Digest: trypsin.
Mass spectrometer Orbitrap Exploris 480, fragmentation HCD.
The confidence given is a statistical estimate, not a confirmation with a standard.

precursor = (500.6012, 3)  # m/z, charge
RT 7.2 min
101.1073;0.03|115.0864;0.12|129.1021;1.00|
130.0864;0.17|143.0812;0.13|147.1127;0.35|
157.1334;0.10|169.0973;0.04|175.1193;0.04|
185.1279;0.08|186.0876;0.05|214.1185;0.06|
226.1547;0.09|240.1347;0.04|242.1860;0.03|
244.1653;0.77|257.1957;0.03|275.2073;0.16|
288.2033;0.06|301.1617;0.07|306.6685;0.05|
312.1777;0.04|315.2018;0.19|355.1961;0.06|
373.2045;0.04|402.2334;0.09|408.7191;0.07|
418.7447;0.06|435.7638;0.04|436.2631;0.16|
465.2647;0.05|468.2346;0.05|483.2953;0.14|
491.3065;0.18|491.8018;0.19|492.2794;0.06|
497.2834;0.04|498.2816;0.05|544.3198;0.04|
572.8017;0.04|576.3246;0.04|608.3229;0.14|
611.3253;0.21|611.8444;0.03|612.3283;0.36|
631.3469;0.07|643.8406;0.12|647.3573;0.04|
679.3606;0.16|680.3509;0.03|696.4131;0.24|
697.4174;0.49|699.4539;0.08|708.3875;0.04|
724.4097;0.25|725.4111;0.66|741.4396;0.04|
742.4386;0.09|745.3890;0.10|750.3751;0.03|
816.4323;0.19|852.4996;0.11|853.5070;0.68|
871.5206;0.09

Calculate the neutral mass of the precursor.
The neutral mass is 1498.782 Da, from (m/z − 1.00728) × 3.

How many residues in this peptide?
Residues: 15.

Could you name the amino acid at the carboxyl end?
Lysine, written K.

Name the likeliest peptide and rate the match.
AAAAAAEM[Oxidation]EKKPAPK, probability 99%

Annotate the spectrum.
| m/z | ion |
|---|---|
| 147.1127 | y1 |
| 244.1653 | y2 |
| 315.2018 | y3 |
| 572.8017 | y10^2 |
| 608.3229 | y11^2 |
| 643.8406 | y12^2 |
| 679.3606 | y13^2 |
| 143.0812 | b2 |
| 214.1185 | b3 |
| 129.1021 | y1-H2O |
| 130.0864 | y1-NH3 |
| 226.1547 | y2-H2O |
| 576.3246 | y11-CH4SO^2 |
| 611.8444 | y12-CH4SO^2 |
| 647.3573 | y13-CH4SO^2 |
| 115.0864 | a2 |
| 483.2953 | EKKP internal |
| 101.1073 | Imm-K |
Likely co-fragmented peptide: SGRPVNIKK, 2+, precursor 499.81. Ions: y2 275.2073, b3 301.1617, b5 497.2834, b6 611.3253, b7 724.4097, b8 852.4996